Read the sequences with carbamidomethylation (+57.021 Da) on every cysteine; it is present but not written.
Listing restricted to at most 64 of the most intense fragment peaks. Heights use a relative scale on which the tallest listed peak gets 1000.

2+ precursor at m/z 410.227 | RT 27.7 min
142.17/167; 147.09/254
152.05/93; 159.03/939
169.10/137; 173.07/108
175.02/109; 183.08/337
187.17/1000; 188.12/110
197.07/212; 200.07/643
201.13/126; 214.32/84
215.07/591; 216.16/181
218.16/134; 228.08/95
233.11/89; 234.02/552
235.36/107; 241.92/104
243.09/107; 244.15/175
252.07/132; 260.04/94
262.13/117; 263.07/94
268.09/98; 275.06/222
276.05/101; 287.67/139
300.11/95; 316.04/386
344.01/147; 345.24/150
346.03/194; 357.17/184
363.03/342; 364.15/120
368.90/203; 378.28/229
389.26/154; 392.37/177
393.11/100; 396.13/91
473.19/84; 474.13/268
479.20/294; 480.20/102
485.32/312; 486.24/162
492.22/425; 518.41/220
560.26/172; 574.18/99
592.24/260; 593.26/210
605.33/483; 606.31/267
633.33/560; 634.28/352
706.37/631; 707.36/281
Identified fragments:
187.17  a2
706.37  y6
215.07  b2
234.02  y2
605.33  y5
492.22  y4
363.03  y3
707.36  y6 iso1
147.09  y1
197.07  b2-H2O
364.15  y3 iso1
Sequence: ITIEESK (very strong, 99%)
Modifications: none
Molecular formula: C35H62N8O14
Explained intensity: 32%
Protein match: Oligopeptidase F (pepF, D6GSG9)
Protein positions: 315-321
Organism: Filifactor alocis
Neutral mass: 818.439 Da
Order not shown by the fragments: none

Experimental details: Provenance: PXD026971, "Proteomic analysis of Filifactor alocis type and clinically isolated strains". Organism: Filifactor alocis. Experimental condition: material: cells; medium: fastidious anaerobe agar; time: 3 days; extract: tryptic digest (PreOmics iST). Digestion: trypsin. Tandem mass spectra were obtained on Orbitrap Fusion by means of HCD fragmentation. The fragment scans are low resolution (about ±0.5 m/z).